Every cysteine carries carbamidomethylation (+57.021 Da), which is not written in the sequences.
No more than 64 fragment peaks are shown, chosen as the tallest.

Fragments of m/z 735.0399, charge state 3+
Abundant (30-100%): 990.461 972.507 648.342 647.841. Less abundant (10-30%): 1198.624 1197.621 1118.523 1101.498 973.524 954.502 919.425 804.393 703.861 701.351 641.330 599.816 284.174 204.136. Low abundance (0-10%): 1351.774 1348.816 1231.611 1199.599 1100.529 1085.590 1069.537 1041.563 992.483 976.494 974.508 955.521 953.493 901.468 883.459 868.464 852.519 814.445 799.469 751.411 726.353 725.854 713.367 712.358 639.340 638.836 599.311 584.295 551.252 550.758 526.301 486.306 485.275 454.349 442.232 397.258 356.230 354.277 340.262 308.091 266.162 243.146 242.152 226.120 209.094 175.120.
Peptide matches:
1. NKLESELSALQADYDELHK: 0.99
Calculated mass: 2202.0804 Da; Error: +7.9 ppm; Share of listed intensity explained: 44%; Cleavages seen: 15 of 18; Measured neutral mass: 2202.098 Da; Order not fixed by the main ion series: N1-K2, S5-E6, H18-K19
Peak annotations:
- 990.461: y8
- 972.507: b9
- 919.425: y7
- 1101.498: y9-NH3
- 804.393: y6
- 954.502: b9-H2O
- 1118.523: y9
- 284.174: y2
- 701.351: b6
- 641.330: y5
- 226.120: b2-NH3
- 551.252: y9-NH3++
- 242.152: int LQ
- 883.459: b8-H2O
- 814.445: b7
- 901.468: b8
- 526.301: y4
- 1231.611: y10
- 485.275: b4
- 442.232: b8-H2O++
- 243.146: b2
- 397.258: y3
- 266.162: y2-H2O
- 356.230: b3
- 1085.590: b10
- 550.758: y9-H2O++

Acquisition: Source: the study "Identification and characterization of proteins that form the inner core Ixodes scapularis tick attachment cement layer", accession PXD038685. The study covers Ixodes scapularis and Oryctolagus cuniculus. Experimental condition: extract: urea protein extract, trypsin digest. The peptides come from proteins digested with trypsin. The instrument used was Q Exactive HF.